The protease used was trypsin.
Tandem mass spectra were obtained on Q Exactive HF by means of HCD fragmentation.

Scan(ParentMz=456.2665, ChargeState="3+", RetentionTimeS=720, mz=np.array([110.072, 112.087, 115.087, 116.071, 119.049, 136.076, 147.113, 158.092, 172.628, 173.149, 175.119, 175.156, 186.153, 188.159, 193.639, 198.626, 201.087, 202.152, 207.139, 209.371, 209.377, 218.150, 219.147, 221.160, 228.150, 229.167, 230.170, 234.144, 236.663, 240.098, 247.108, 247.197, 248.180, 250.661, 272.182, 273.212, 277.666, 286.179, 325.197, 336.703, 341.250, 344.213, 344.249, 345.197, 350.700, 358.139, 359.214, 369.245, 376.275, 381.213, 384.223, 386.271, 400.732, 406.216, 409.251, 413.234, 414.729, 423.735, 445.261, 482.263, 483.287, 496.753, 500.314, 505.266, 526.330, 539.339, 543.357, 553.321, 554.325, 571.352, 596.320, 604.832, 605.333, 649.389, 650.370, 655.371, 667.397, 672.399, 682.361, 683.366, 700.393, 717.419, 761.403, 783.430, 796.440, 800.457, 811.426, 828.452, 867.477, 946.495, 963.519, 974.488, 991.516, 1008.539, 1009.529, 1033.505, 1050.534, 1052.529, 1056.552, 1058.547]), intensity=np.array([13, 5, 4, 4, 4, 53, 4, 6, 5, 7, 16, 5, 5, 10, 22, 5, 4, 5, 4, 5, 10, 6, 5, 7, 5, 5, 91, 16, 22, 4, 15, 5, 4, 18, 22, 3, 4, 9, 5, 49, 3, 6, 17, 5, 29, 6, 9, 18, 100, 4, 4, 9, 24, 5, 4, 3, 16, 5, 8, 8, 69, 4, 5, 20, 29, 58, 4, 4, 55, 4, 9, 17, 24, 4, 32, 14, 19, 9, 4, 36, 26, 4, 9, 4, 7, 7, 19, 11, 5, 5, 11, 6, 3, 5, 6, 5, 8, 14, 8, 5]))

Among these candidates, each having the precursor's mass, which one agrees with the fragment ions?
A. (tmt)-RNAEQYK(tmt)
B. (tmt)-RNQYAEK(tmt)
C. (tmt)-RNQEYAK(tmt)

A
Matched b and y ions per candidate: 16 for A, 7 for B and 7 for C.

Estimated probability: 99%
Marked peaks:
y1 376.275
y2 539.339
y3 667.397
y4 796.440
y5 867.477
b1 386.271
b1(2+) 193.639
b2 500.314
b2(2+) 250.661
b3 571.352
b3(2+) 286.179
b4 700.393
b4(2+) 350.700
b5 828.452
b5(2+) 414.729
b6 991.516
y3-18 649.389
y3-17 650.370
y6-18(2+) 482.263
b2-17 483.287
b3-17 554.325
b3-17(2+) 277.666
b4-17 683.366
b5-17 811.426
b5-17(2+) 406.216
b6-17 974.488
a3 543.357
a4 672.399
a5 800.457
a6 963.519
internal-AE 201.087
imm. R-17 112.087
imm. Y 136.076
whole tag 230.170